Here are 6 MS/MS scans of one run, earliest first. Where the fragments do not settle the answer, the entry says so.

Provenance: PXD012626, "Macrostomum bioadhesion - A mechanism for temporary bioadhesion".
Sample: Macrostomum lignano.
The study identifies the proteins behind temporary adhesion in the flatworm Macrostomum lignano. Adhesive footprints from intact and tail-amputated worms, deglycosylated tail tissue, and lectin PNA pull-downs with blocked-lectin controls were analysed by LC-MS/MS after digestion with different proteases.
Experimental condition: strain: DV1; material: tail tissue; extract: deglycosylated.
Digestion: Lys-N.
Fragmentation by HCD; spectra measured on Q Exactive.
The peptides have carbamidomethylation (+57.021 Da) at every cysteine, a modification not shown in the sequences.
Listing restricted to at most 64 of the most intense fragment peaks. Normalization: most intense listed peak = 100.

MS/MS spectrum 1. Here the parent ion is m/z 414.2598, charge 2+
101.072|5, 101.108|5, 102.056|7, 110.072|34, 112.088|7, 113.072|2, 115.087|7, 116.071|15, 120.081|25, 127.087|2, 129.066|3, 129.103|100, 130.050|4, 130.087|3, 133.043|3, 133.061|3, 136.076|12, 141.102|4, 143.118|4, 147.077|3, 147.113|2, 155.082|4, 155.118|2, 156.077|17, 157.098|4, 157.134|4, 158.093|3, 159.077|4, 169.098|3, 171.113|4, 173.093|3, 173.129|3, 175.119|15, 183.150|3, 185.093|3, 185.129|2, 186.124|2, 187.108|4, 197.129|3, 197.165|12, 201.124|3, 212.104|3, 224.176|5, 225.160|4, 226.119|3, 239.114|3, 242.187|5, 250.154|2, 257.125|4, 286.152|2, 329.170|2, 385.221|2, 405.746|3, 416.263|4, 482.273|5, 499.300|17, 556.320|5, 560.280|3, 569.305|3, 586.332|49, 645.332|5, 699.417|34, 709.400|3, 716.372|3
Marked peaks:
101.11: a1
112.09: imm(R-17)
158.09: y1-17
175.12: y1
224.18: b2-18
225.16: b2-17
242.19: b2
250.15: y4^2
385.22: y3-17
405.75: prec-17^2
482.27: y4-17
499.30: y4
569.31: y5-17
586.33: y5
699.42: y6
Proposed peptides:
1. KLSPNLR | 90%
PTMs: none
Mass error: +3.1 ppm
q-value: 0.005

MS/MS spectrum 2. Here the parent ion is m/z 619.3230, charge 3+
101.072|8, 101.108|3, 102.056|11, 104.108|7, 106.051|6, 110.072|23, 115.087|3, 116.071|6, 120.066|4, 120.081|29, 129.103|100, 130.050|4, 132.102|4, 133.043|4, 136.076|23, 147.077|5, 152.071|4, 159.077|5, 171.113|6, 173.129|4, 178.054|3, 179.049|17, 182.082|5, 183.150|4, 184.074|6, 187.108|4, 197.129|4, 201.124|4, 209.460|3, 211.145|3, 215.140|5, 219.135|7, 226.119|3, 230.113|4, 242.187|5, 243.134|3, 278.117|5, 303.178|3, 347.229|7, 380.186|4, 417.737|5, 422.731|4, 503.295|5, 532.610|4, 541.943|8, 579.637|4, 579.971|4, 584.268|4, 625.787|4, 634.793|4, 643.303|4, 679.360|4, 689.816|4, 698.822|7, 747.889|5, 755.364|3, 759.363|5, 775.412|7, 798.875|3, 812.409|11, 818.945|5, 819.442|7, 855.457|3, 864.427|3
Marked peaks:
101.11: a1
102.06: y1-18
110.07: imm(H)
120.07: y1
215.14: y2-18
380.19: b6^2
679.36: b11^2
747.89: b12^2
759.36: b6
812.41: b13^2
864.43: y14^2
Proposed peptides:
1. KERSEEIESLRHELT | 99%
PTMs: none
Mass error: +1.9 ppm
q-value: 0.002

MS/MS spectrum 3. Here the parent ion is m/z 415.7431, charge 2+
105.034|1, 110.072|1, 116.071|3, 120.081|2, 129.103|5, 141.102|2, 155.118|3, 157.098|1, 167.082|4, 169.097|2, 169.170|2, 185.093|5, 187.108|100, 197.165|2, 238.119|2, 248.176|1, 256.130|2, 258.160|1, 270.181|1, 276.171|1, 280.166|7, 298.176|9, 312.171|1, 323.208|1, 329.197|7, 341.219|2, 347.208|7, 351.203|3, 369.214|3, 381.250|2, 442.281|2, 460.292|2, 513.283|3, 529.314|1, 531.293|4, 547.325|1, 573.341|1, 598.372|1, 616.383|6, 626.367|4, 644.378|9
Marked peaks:
120.08: imm(F)
157.10: internal PS-28
167.08: internal PS-18
169.10: y2-18
185.09: internal PS
187.11: y2
238.12: internal APS-18
248.18: a2
256.13: internal APS
258.16: b2-18
276.17: b2
280.17: internal PSI-18
298.18: internal PSI
329.20: b3-18
347.21: b3
369.21: y4-18
513.28: b5-18
531.29: b5
616.38: a6
626.37: b6-18
644.38: b6
Proposed peptides:
1. KFAPSIPA | 75%

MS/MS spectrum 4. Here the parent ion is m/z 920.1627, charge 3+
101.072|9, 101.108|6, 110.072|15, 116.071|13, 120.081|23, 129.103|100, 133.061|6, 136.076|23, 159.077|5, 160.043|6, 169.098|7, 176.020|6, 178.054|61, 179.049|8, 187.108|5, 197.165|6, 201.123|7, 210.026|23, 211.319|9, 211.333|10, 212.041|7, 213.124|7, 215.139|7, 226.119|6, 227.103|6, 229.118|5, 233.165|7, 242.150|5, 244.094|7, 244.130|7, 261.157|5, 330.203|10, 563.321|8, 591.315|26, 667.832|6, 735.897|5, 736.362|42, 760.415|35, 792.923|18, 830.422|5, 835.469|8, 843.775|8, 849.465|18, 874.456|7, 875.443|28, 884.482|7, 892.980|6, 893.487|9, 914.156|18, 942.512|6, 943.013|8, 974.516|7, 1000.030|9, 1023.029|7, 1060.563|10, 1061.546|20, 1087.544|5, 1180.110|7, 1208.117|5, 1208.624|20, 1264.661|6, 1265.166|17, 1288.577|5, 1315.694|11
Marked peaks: nothing assigned
Proposed peptides: no confident match

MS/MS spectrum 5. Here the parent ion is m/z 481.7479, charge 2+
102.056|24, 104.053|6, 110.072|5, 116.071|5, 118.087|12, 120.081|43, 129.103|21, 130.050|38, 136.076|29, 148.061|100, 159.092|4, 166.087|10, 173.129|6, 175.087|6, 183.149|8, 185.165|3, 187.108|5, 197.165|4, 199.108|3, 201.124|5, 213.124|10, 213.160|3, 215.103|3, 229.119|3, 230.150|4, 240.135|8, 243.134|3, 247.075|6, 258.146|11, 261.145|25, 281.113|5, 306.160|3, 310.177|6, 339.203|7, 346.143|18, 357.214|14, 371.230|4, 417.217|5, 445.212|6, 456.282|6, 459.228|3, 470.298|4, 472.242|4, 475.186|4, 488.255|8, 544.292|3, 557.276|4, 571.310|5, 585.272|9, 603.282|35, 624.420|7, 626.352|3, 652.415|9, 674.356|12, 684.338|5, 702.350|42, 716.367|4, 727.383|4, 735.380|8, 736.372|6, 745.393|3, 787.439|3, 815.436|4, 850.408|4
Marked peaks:
102.06: imm(E)
104.05: imm(M)
130.05: y1-18
148.06: y1
185.17: internal VL-28
187.11: internal DV-28
201.12: internal EV-28
213.16: internal VL
215.10: internal DV
229.12: internal EV
230.15: a2
240.14: b2-18
243.13: y2-18
247.08: internal MD
258.15: b2
261.15: y2
339.20: b3-18
346.14: internal VMD
357.21: b3
445.21: internal VMDV
459.23: internal MDVL
475.19: internal EVMD
488.26: b4
585.27: b5-18
603.28: b5
674.36: a6
684.34: b6-18
702.35: b6
787.44: a7
815.44: b7
Proposed peptides:
1. KEVMDVLE | 95%
PTMs: none
Mass error: +2.3 ppm
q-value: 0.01

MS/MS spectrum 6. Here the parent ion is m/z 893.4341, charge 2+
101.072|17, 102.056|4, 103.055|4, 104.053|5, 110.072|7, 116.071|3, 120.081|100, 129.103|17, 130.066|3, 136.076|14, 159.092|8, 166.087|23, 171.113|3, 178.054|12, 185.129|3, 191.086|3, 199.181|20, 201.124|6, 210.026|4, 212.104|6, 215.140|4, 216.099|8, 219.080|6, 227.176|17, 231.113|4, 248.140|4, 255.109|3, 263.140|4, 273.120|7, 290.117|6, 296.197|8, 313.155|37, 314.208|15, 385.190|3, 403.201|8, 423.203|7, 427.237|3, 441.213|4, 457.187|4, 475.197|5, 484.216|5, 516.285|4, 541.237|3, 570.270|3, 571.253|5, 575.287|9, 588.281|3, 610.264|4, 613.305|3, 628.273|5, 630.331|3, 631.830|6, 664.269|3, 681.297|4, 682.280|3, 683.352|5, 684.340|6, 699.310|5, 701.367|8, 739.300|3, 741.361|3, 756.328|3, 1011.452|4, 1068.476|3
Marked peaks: nothing assigned
Proposed peptides: no confident match